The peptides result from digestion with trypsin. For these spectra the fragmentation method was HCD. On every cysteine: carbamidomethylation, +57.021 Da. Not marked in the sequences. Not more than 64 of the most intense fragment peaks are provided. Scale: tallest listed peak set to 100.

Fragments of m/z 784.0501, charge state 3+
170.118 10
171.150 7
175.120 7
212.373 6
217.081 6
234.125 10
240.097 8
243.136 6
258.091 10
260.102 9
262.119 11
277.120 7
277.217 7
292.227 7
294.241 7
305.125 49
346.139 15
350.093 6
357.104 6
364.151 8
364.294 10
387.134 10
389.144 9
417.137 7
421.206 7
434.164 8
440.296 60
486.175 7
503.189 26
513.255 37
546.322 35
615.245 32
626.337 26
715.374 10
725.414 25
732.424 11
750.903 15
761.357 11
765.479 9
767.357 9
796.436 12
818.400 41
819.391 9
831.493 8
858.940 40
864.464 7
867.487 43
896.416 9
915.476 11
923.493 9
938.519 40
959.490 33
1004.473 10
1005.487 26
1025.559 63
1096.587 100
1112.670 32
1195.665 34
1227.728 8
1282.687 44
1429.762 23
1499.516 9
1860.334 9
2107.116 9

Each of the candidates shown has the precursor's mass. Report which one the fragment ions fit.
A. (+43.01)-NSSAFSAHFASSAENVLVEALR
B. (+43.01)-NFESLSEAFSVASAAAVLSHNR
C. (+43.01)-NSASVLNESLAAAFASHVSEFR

B fits best.

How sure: secure, 99%
Fragment matches:
* 175.120 = y1 +R
* 513.255 = y4 +SHN
* 626.337 = y5 +L
* 725.414 = y6 +V
* 796.436 = y7 +A
* 867.487 = y8 +A
* 938.519 = y9 +A
* 1025.559 = y10 +S
* 1096.587 = y11 +A
* 1195.665 = y12 +V
* 1282.687 = y13 +S
* 1429.762 = y14 +F
* 715.374 = y14(2+)
* 750.903 = y15(2+) +A
* 858.940 = y17(2+) +SE
* 915.476 = y18(2+) +L
* 305.125 = b2 +(+43.01)-NF
* 434.164 = b3 +E
* 417.137 = b3-NH3
* 503.189 = b4-H2O
* 217.081 = internal-ES
* 277.120 = internal-FE
* 346.139 = internal-FES-H2O
* 364.151 = internal-FES